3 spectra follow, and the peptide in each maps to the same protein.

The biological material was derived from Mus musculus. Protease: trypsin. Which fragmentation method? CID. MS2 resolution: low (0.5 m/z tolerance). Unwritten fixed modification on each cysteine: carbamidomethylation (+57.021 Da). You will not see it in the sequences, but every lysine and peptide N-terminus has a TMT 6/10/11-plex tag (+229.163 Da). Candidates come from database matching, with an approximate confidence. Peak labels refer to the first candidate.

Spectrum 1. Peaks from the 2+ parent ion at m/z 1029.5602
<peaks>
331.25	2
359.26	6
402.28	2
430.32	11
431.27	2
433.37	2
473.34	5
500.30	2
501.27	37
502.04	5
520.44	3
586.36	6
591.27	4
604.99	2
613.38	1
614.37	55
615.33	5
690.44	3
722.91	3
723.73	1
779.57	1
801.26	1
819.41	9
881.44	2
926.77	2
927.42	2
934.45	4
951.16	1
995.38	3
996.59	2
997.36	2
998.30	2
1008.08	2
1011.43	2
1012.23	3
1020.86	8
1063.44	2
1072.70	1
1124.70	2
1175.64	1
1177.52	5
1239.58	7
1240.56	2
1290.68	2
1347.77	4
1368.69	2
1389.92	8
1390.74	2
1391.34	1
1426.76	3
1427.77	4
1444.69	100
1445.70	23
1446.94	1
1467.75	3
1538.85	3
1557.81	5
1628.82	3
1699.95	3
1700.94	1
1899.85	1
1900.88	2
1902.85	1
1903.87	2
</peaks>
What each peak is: y2+ +GK at 433.37, y3+ +S at 520.44, y4+ +A at 591.27, y5+ +V at 690.44, y6+ +E at 819.41, y7+ +D at 934.45, y8+ +E at 1063.44, y9+ +N at 1177.52, y11+ +GL at 1347.77, y12+ +P at 1444.69, y12++ at 722.91, y13+ +I at 1557.81, y14+ +A at 1628.82, y15+ +A at 1699.95, b2+ +EA at 430.32, b3+ +A at 501.27, b4+ +I at 614.37, b7+ +PGL at 881.44, b9+ +NE at 1124.70, b10+ +D at 1239.58, b11+ +E at 1368.69, b12+ +V at 1467.75, b13+ +A at 1538.85, y12-H2O+ at 1426.76, y12-NH3+ at 1427.77, a1+ at 331.25, a2+ at 402.28, a3+ at 473.34, a4+ at 586.36, p-H2O++ at 1020.86, b2+ M+1 at 431.27, b4+ M+1 at 615.33, b10+ M+1 at 1240.56, y12+ M+1 at 1445.70, y15+ M+1 at 1700.94
ID: EAAIPGLNEDEVASGK
Certainty: 99%

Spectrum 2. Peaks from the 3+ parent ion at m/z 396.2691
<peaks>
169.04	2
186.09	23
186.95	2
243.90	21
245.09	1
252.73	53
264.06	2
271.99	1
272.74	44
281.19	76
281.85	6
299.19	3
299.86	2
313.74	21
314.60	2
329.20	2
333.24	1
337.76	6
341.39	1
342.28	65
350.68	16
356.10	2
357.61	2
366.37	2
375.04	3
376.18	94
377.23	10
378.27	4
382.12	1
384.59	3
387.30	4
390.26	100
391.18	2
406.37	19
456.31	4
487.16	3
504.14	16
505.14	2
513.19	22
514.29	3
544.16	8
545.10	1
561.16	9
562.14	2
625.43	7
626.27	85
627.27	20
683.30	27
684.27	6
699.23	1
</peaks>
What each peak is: y1+ +K at 376.18, y2+ +Q at 504.14, y2++ at 252.73, y3+ +G at 561.16, y3++ at 281.19, y4++ +L at 337.76, b2+ +LL at 456.31, b3+ +G at 513.19, b4+ +L at 626.27, b4++ at 313.74, b5+ +G at 683.30, b5++ at 342.28, b6++ +Q at 406.37, y2-NH3+ at 487.16, y3-NH3+ at 544.16, p-H2O+++ at 390.26, y1+ M+1 at 377.23, y2+ M+1 at 505.14, b3+ M+1 at 514.29, y3-NH3+ M+1 at 545.10, y3+ M+1 at 562.14, b4+ M+1 at 627.27, b5+ M+1 at 684.27
ID: LLGLGQK
Certainty: 98%

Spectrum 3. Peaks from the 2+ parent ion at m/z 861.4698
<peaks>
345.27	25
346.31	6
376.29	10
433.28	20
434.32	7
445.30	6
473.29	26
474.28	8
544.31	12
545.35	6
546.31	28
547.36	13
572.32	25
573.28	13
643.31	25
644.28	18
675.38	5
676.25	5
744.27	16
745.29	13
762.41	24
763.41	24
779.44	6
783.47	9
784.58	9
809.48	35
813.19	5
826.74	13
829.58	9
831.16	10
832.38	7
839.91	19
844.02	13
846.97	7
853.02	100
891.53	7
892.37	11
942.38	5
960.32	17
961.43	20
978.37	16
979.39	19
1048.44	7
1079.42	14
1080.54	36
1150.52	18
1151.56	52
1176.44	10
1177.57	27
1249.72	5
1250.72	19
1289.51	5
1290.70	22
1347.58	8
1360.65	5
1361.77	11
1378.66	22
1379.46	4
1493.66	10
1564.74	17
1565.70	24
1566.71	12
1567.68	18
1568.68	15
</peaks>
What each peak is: y1+ +K at 376.29, y2+ +G at 433.28, y3+ +L at 546.31, y4+ +E at 675.38, y5+ +S at 762.41, y6+ +E at 891.53, y7+ +S at 978.37, y8+ +T at 1079.42, y9+ +A at 1150.52, y10+ +V at 1249.72, b1+ +D at 345.27, b2+ +Q at 473.29, b3+ +V at 572.32, b4+ +A at 643.31, b5+ +T at 744.27, b7+ +SE at 960.32, b9+ +SE at 1176.44, b10+ +L at 1289.51, y7-NH3+ at 961.43, y11-NH3+ at 1360.65, b7-H2O+ at 942.38, a2+ at 445.30, a3+ at 544.31, y2+ M+1 at 434.32, b2+ M+1 at 474.28, y3+ M+1 at 547.36
ID: DQVATSESELGK
Certainty: 99%

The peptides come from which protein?
Nuclear autoantigenic sperm protein (Nasp, Q99MD9).

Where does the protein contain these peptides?
LLGLGQK (46-52), EAAIPGLNEDEVASGK (214-229), DQVATSESELGK (314-325).

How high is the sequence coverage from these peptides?
5%, that is 35 of 773 residues.